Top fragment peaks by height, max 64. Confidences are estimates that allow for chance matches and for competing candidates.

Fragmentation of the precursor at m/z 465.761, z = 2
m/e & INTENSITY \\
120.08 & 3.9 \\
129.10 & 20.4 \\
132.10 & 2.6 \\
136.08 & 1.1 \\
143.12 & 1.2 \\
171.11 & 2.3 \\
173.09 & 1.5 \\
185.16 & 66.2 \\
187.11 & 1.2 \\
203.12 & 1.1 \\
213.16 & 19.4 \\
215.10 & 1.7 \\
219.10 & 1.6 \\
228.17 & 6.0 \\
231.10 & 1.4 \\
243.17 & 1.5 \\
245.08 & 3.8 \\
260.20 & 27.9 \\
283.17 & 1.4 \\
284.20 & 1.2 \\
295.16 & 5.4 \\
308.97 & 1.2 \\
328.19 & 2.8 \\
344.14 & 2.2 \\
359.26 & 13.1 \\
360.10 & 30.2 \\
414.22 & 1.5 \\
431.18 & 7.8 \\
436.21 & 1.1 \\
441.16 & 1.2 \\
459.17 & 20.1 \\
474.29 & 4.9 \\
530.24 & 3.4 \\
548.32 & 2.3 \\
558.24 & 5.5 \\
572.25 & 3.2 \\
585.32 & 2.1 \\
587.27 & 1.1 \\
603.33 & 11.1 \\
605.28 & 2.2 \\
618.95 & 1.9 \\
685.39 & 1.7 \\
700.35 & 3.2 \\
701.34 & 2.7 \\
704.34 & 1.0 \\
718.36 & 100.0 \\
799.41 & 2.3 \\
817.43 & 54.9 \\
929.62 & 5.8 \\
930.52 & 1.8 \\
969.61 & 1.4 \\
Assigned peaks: 132.10 -> y1, 185.16 -> a2, 187.11 -> VD-CO internal, 213.16 -> b2, 215.10 -> VD internal, 228.17 -> VK internal, 243.17 -> y2-NH3, 245.08 -> DE internal, 260.20 -> y2, 328.19 -> b3, 344.14 -> VDE internal, 359.26 -> y3, 360.10 -> DED internal, 459.17 -> VDED internal, 474.29 -> y4, 572.25 -> b5, 585.32 -> y5-H2O, 603.33 -> y5, 700.35 -> y6-H2O, 701.34 -> y6-NH3, 718.36 -> y6, 799.41 -> b7, 817.43 -> y7
Top hit: IVDEDVKL (0.99)
Modifications: none; Chemical formula: C41H71N9O15; Calculated mass: 929.5070 Da; Cleavages seen: 7 of 7; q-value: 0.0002; Protein match: Myb-related protein B (MYBL2, P10244); Protein positions: 590-597; Species: Homo sapiens; Neutral mass: 929.507 Da; Order taken from the database: none

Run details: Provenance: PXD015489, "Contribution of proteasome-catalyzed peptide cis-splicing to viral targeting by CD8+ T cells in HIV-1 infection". Biological source: Homo sapiens. The sample: strain: C8166; material: T cell line cells; treatment: uninfected; extract: HLA class I-bound peptides (W6/32 immunoprecipitation). Enzyme field: none; sample not digested. Spectra from Orbitrap Fusion Lumos.